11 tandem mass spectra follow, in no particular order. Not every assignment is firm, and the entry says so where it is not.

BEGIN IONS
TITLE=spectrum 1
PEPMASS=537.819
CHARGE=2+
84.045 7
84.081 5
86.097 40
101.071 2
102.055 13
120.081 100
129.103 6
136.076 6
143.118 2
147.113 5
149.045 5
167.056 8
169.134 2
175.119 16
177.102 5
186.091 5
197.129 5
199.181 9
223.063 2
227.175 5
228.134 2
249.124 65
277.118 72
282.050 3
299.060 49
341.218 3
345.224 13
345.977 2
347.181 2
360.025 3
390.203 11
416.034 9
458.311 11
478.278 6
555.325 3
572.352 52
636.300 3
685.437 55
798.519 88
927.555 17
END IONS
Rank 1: FELLNLGLR
Confidence: confident
Other contenders: none close
Peak identities: 84.045 [imm(E-H2O)], 86.097 [imm(L/I)], 102.055 [imm(E)], 120.081 [imm(F)], 175.119 [y1], 199.181 [LL-CO internal], 227.175 [LL internal], 228.134 [LN internal], 249.124 [a2], 277.118 [b2], 341.218 [LLN internal], 345.224 [y3], 390.203 [b3], 458.311 [y4], 555.325 [y5-NH3], 572.352 [y5], 685.437 [y6], 798.519 [y7], 927.555 [y8]

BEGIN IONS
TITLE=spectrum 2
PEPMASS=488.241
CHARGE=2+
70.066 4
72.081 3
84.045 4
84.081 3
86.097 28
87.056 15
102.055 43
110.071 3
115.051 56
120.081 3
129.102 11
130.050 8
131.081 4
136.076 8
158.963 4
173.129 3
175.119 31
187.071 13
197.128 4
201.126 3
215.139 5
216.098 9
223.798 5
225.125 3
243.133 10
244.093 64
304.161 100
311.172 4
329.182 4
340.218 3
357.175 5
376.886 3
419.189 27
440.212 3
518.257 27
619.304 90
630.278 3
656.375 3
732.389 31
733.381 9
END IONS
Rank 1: GGELTVDER
Confidence: confident
Other contenders: none close
Peak identities: 72.081 [imm(V)], 84.045 [imm(E-H2O)], 86.097 [imm(L/I)], 87.056 [a2], 102.055 [imm(E)], 115.051 [b2], 175.119 [y1], 187.071 [GE internal], 197.128 [LT-H2O internal], 215.139 [LT internal], 216.098 [a3], 225.125 [EL-H2O internal], 243.133 [EL internal], 244.093 [b3], 304.161 [y2], 329.182 [a4], 357.175 [b4], 419.189 [y3], 440.212 [b5-H2O], 518.257 [y4], 619.304 [y5], 732.389 [y6]

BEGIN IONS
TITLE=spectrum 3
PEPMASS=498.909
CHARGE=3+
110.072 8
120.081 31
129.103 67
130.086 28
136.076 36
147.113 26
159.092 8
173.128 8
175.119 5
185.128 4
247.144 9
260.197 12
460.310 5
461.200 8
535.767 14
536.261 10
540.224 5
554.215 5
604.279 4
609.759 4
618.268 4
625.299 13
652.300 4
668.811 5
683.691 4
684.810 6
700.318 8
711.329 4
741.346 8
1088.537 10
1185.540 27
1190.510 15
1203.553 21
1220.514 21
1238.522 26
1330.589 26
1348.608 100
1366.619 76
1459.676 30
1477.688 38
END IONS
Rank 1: KYDAFVASDSLIK, carrying a calcium ion in place of two protons (+37.947 Da) at an undetermined site
Confidence: fairly confident
Other contenders: none close
Peak identities: 120.081 [imm(F)], 129.103 [y1-H2O], 130.086 [y1-NH3], 136.076 [imm(Y)], 147.113 [y1], 247.144 [FV internal], 260.197 [y2], 460.310 [y4], 461.200 [b4-NH3], 535.767 [y10-H2O++], 536.261 [y10-NH3++], 609.759 [b11-NH3++], 618.268 [b11++], 625.299 [b5], 700.318 [y6], 1088.537 [y10], 1185.540 [y11-H2O], 1203.553 [y11], 1330.589 [b12-H2O], 1348.608 [b12], 1366.619 [y12]

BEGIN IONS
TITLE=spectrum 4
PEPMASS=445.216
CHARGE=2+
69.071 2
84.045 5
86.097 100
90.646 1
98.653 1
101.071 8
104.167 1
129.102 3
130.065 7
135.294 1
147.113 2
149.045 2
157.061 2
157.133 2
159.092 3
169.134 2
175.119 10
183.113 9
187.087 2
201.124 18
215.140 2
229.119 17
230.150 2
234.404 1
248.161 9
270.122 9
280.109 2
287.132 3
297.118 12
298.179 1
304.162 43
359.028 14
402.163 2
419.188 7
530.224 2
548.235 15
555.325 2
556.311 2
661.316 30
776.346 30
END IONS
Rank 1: IDIEDER
Confidence: confident
Other contenders: none close
Peak identities: 84.045 [imm(E-H2O)], 86.097 [imm(L/I)], 175.119 [y1], 201.124 [a2], 229.119 [b2], 287.132 [y2-NH3], 304.162 [y2], 402.163 [y3-NH3], 419.188 [y3], 530.224 [y4-H2O], 548.235 [y4], 661.316 [y5], 776.346 [y6]

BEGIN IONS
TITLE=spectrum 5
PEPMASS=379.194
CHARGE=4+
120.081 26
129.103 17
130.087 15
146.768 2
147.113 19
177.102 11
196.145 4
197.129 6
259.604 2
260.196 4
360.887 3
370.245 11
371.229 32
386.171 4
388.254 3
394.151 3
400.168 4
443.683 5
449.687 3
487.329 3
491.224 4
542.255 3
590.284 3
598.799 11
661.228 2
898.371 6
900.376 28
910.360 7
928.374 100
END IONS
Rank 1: LGFLNESEVVQLK with a calcium ion in place of two protons (+37.947 Da); the site is not settled
Confidence: fairly confident
Other contenders: none close
Peak identities: 120.081 [imm(F)], 129.103 [y1-H2O], 130.087 [y1-NH3], 147.113 [y1], 260.196 [y2], 370.245 [y3-H2O], 371.229 [y3-NH3], 388.254 [y3], 487.329 [y4], 542.255 [y9++], 590.284 [y10-NH3++], 598.799 [y10++], 900.376 [a8], 910.360 [b8-H2O], 928.374 [b8]

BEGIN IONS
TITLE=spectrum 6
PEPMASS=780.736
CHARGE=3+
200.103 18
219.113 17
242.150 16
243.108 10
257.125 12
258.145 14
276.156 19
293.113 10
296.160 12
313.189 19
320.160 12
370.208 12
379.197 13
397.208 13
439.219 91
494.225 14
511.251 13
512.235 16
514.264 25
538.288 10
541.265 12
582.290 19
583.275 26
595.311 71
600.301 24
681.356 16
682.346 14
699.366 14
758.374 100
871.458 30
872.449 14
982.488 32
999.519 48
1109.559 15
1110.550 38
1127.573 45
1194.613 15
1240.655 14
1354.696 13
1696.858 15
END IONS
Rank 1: QALTDAVGTQNLQQIYGVYEK picked at isotope +1
Confidence: confident
Other contenders: none close
Peak identities: 200.103 [b2], 242.150 [LQ internal], 243.108 [QN internal], 257.125 [QQ internal], 258.145 [y2-H2O], 276.156 [y2], 293.113 [YE internal], 296.160 [b3-NH3], 313.189 [b3], 320.160 [YGV internal], 370.208 [LQQ internal], 397.208 [b4-NH3], 439.219 [y3], 511.251 [b5-H2O], 512.235 [b5-NH3], 538.288 [y4], 582.290 [b6-H2O], 583.275 [b6-NH3], 595.311 [y5], 600.301 [b6], 681.356 [b7-H2O], 682.346 [b7-NH3], 699.366 [b7], 758.374 [y6], 871.458 [y7], 982.488 [y8-NH3], 999.519 [y8], 1109.559 [y9-H2O], 1110.550 [y9-NH3], 1127.573 [y9], 1194.613 [b12-H2O], 1240.655 [y10], 1354.696 [y11]

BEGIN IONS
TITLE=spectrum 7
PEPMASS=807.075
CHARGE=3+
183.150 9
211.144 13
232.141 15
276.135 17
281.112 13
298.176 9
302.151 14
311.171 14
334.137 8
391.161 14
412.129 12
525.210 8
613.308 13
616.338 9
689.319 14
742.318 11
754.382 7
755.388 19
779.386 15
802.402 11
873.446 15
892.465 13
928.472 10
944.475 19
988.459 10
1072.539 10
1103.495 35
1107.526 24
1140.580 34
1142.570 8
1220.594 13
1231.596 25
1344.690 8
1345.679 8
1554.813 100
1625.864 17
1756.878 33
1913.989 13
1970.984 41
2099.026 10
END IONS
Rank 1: ATFQDVMAPIIKDENEAALEGR picked at isotope +1
Confidence: confident
Other contenders: none close
Peak identities: 183.150 [PI-CO internal], 211.144 [PI internal], 232.141 [y2], 276.135 [FQ internal], 302.151 [b3-H2O], 391.161 [FQD internal], 616.338 [y6], 928.472 [y17++], 988.459 [y9], 1103.495 [y10], 1231.596 [y11], 1344.690 [y12], 1554.813 [y14], 1625.864 [y15], 1756.878 [y16], 1970.984 [y18], 2099.026 [y19]

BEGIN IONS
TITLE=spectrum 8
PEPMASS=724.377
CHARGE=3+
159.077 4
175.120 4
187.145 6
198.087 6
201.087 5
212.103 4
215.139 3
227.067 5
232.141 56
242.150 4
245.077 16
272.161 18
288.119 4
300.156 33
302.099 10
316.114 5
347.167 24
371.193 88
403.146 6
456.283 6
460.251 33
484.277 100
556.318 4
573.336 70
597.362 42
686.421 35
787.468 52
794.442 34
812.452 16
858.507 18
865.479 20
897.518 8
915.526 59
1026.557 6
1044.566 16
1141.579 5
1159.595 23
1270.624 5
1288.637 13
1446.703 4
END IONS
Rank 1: [+57.0215]-IEALIQSAEDEGATILLDGR
Confidence: leaning
Other contenders: none close
Peak identities: 159.077 [SA internal], 175.120 [y1], 187.145 [TI-CO internal], 201.087 [EA internal], 215.139 [TI internal], 227.067 [ED-H2O internal], 232.141 [y2], 242.150 [IQ internal], 245.077 [ED internal], 272.161 [a2], 288.119 [SAE internal], 300.156 [b2], 302.099 [DEG internal], 316.114 [AED internal], 347.167 [y3], 371.193 [b3], 403.146 [SAED internal], 456.283 [a4], 460.251 [y4], 484.277 [b4], 573.336 [y5], 597.362 [b5], 686.421 [y6], 787.468 [y7], 794.442 [b7-H2O], 812.452 [b7], 858.507 [y8], 865.479 [b8-H2O], 897.518 [y9-H2O], 915.526 [y9], 1026.557 [y10-H2O], 1044.566 [y10], 1141.579 [y11-H2O], 1159.595 [y11], 1270.624 [y12-H2O], 1288.637 [y12], 1446.703 [y14]

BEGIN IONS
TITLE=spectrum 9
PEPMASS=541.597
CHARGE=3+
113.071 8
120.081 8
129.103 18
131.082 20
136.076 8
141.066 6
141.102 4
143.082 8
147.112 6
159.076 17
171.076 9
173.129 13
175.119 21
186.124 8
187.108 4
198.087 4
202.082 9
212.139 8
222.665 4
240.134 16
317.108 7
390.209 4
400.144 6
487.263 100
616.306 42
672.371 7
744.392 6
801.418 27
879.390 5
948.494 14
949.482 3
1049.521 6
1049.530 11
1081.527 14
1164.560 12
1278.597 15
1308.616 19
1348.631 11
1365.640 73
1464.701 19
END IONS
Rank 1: GTVSNDTFK[+57.0215]EPSQR
Confidence: leaning
Other contenders: none close
Peak identities: 120.081 [imm(F)], 131.082 [a2], 141.066 [b2-H2O], 159.076 [b2], 175.119 [y1], 187.108 [VS internal], 202.082 [SN internal], 240.134 [b3-H2O], 317.108 [SND internal], 390.209 [y3], 487.263 [y4], 616.306 [y5], 801.418 [y6], 948.494 [y7], 1049.530 [y8], 1164.560 [y9], 1278.597 [y10], 1348.631 [y11-NH3], 1365.640 [y11], 1464.701 [y12]

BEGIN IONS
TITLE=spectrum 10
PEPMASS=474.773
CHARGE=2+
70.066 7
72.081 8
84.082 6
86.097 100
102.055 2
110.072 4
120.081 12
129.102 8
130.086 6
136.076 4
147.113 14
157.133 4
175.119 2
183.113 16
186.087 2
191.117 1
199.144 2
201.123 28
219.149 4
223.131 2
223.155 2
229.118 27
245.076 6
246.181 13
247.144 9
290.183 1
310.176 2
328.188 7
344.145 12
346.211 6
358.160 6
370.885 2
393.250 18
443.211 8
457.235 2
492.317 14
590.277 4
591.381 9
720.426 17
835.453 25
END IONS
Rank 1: LDEVVFVK
Confidence: confident
Other contenders: none close
Peak identities: 72.081 [imm(V)], 84.082 [imm(K-NH3)], 86.097 [imm(L/I)], 102.055 [imm(E)], 120.081 [imm(F)], 129.102 [y1-H2O], 130.086 [y1-NH3], 147.113 [y1], 199.144 [VV internal], 201.123 [a2], 219.149 [VF-CO internal], 229.118 [b2], 245.076 [DE internal], 246.181 [y2], 247.144 [VF internal], 310.176 [EVV-H2O internal], 328.188 [EVV internal], 344.145 [DEV internal], 346.211 [VVF internal], 358.160 [b3], 393.250 [y3], 443.211 [DEVV internal], 492.317 [y4], 591.381 [y5], 720.426 [y6], 835.453 [y7]

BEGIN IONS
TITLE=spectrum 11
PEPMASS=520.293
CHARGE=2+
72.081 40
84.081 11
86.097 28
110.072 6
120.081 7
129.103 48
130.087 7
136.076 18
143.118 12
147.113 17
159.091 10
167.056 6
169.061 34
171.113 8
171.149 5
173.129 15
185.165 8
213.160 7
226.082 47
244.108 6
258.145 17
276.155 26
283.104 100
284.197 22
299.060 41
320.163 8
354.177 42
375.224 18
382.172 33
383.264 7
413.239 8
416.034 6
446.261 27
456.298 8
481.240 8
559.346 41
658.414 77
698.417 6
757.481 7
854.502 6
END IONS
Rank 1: AN[-17.0265]GGVVLAVEK
Confidence: leaning
Other contenders: none close
Peak identities: 72.081 [imm(V)], 84.081 [imm(K-NH3)], 86.097 [imm(L/I)], 129.103 [y1-H2O], 130.087 [y1-NH3], 143.118 [AV-CO internal], 147.113 [y1], 169.061 [b2], 171.113 [AV internal], 185.165 [VL-CO internal], 213.160 [VL internal], 226.082 [b3], 258.145 [y2-H2O], 276.155 [y2], 283.104 [b4], 284.197 [VLA internal], 354.177 [a5], 375.224 [y3], 382.172 [b5], 383.264 [VVLA internal], 413.239 [LAVE internal], 446.261 [y4], 481.240 [b6], 559.346 [y5], 658.414 [y6], 757.481 [y7], 854.502 [y9-NH3]

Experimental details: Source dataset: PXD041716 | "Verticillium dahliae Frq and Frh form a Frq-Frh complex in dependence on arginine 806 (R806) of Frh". The specimen is from Verticillium dahliae JR2. The peptides result from digestion with trypsin. The instrument used was Q Exactive HF. Peaks come from MaxQuant's processed lists, in which most multiply charged fragments are given as 1+.